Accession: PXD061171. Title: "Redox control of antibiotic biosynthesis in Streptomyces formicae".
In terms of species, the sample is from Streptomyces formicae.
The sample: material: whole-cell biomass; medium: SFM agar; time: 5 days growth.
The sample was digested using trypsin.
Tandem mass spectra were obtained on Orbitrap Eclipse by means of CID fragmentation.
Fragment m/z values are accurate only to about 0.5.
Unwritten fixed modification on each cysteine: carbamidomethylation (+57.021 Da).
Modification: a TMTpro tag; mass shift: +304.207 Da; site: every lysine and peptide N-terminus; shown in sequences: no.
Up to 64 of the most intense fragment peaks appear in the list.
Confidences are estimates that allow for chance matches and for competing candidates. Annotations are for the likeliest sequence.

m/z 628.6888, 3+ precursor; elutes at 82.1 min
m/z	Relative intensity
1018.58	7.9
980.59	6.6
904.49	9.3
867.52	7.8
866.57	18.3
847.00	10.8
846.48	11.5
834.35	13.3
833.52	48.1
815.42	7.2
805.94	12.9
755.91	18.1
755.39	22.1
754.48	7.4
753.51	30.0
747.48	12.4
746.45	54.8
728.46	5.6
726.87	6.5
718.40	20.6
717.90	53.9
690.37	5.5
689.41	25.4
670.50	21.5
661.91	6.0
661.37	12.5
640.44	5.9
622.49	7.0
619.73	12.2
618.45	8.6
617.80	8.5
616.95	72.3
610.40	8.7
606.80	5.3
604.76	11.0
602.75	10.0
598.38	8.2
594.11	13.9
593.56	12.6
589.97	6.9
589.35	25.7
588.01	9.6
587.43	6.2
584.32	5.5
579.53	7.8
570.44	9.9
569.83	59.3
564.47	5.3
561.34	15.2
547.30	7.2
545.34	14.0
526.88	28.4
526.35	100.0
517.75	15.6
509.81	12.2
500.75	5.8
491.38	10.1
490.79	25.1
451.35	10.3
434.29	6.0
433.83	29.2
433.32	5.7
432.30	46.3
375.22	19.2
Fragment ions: y3 +TVR 375.22; y4 +G 432.30; y5 +L 545.34; y7 +GS 689.41; y8 +G 746.45; y9 +S 833.52; y10 +A 904.49; y11 +N 1018.58; y11(2+) 509.81; b3 +SFT 640.44; b4 +L 753.51; b5 +L 866.57; b6 +N 980.59; b7(2+) +A 526.35; b8(2+) +S 569.83; b9(2+) +G 598.38; b11(2+) +GS 670.50; b12(2+) +L 726.87; b13(2+) +G 755.39; b14(2+) +T 805.94; y8-18 728.46; y9-18 815.42; y11-18(2+) 500.75; b9-18(2+) 589.35; b11-18(2+) 661.37; b12-18(2+) 717.90; b15-18(2+) 846.48; y4 iso1 433.32; y7 iso1 690.37; y8 iso1 747.48; b4 iso1 754.48; y9 iso1 834.35; b5 iso1 867.52
Possible sequences:
  SFTLLNASGGSLGTVR - 0.99
PTMs: only the fixed ones
Molecular formula: C76[13C]7H139N21[15N]2O26
Calculated mass: 1883.0437 Da
Mass error: +0.5 ppm
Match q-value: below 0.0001
Source protein: Serine protease (KY5_7358c, A0A291QLI5)
Position in protein: 109-124
Organism: Streptomyces formicae
Neutral mass: 1883.045 Da
Residues the ladder does not order: S1-T3, G10-S11, V15-R16